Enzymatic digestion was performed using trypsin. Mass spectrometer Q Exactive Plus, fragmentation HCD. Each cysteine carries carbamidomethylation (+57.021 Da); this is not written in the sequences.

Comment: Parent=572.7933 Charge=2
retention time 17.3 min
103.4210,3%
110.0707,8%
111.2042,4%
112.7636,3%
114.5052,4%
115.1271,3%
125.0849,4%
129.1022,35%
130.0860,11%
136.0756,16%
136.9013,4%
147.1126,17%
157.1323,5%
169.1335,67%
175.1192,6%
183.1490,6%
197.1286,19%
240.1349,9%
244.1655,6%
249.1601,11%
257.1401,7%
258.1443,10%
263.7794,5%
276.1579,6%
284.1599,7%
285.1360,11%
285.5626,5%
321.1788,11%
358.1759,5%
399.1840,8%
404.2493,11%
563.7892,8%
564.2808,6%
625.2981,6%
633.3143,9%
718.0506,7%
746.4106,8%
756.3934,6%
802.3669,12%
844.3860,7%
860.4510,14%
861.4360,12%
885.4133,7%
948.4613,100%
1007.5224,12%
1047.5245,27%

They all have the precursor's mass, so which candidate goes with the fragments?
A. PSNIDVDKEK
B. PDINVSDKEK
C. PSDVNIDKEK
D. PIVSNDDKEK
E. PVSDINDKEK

Candidate E. b and y ions matched: 4 for A, 4 for B, 6 for C, 4 for D and 11 for E.

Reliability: high
Peak annotations: 147.11 y1 +K, 276.16 y2 +E, 404.25 y3 +K, 633.31 y5 +ND, 746.41 y6 +I, 861.44 y7 +D, 948.46 y8 +S, 1047.52 y9 +V, 197.13 b2 +PV, 284.16 b3 +S, 399.18 b4 +D, 129.10 y1-18, 130.09 y1-17, 258.14 y2-18, 169.13 a2, 563.79 prec-18^2+, 564.28 prec-17^2+